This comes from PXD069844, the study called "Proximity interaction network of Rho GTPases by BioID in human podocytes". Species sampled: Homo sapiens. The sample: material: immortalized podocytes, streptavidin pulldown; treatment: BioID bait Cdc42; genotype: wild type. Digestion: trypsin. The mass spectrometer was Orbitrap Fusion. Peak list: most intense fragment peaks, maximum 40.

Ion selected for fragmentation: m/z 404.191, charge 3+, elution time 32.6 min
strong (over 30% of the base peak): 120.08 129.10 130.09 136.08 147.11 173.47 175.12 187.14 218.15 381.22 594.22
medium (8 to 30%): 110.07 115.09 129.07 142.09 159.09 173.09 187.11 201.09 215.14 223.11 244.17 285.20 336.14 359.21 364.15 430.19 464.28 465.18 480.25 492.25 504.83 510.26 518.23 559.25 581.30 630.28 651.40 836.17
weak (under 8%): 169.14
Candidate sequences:
1) NK(cm)EEAAEYAK, 70%
Measured neutral mass: 1209.551 Da
Fragment annotation:
| m/z | ion |
|---|---|
| 129.10 | y1-H2O |
| 130.09 | y1-NH3 |
| 136.08 | imm Y |
| 147.11 | y1 |
| 218.15 | y2 |
| 364.15 | int(AEY) |
| 381.22 | y3 |
| 430.19 | b3 |
| 492.25 | y4-H2O |
| 510.26 | y4 |
| 559.25 | b4 |
| 581.30 | y5 |
| 630.28 | b5 |